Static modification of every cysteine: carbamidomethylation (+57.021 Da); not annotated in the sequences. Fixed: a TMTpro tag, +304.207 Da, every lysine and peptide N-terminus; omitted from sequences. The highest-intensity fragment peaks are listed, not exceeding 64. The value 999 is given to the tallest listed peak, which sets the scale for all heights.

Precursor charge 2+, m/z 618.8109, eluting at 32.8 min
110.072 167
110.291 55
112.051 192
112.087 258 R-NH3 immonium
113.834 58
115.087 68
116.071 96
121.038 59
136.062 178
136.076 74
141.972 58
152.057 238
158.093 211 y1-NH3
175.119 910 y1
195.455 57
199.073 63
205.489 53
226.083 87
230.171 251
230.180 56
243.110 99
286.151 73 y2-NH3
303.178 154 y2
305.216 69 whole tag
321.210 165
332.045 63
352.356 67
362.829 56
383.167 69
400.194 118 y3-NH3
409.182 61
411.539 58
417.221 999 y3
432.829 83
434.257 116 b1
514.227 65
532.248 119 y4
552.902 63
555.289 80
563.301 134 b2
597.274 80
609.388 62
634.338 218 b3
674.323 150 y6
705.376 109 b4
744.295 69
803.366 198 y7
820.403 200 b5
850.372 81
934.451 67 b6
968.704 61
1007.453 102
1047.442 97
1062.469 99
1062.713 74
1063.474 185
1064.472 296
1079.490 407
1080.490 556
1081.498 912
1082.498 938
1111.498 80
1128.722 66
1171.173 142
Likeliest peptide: EEAADNQR, probability 99%
PTMs: only the fixed ones; Monoisotopic mass: 1235.6067 Da; Precursor error: +0.5 ppm; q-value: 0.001; Taxon: Homo sapiens; Residues the ladder does not order: none

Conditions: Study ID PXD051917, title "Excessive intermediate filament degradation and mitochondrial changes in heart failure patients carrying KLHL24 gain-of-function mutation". Origin (species): Homo sapiens. The enzyme used for digestion was trypsin. Acquired on Orbitrap Exploris 480 with HCD.